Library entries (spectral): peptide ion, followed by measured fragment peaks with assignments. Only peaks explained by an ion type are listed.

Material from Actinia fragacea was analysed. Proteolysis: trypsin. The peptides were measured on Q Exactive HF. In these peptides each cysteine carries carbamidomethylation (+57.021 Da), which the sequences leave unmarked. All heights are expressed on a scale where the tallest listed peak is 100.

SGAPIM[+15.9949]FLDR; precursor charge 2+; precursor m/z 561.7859
-----
mz:117.07 ab:6 a2
mz:120.08 ab:11 imm F
mz:145.06 ab:46 b2
mz:158.09 ab:4 y1-NH3
mz:175.12 ab:44 y1
mz:216.10 ab:12 b3
mz:273.12 ab:3 y2-NH3
mz:290.15 ab:4 y2
mz:313.15 ab:4 b4
mz:403.23 ab:8 y3
mz:454.24 ab:16 y7^2
mz:680.30 ab:3 y5-NH3
mz:697.33 ab:100 y5
mz:810.41 ab:33 y6
mz:907.47 ab:46 y7
-----
Est. probability: 99%

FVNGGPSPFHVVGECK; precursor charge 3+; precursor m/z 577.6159
-----
mz:102.06 ab:5 imm E
mz:110.07 ab:21 imm H
mz:120.08 ab:100 imm F
mz:129.10 ab:16 y1-H2O
mz:130.09 ab:6 y1-NH3
mz:133.04 ab:11 imm C(cam)
mz:147.11 ab:12 y1
mz:219.15 ab:53 a2
mz:247.14 ab:11 b2
mz:307.14 ab:16 y2
mz:493.20 ab:12 y4
mz:536.77 ab:8 y9^2
mz:592.27 ab:11 y5
mz:628.81 ab:4 y11^2
mz:657.32 ab:6 y12^2
mz:685.83 ab:7 y13^2
mz:691.34 ab:8 y6
mz:734.33 ab:8 y14-NH3^2
mz:742.85 ab:6 y14^2
mz:828.40 ab:7 y7
mz:1072.52 ab:12 y9
-----
Est. probability: 99%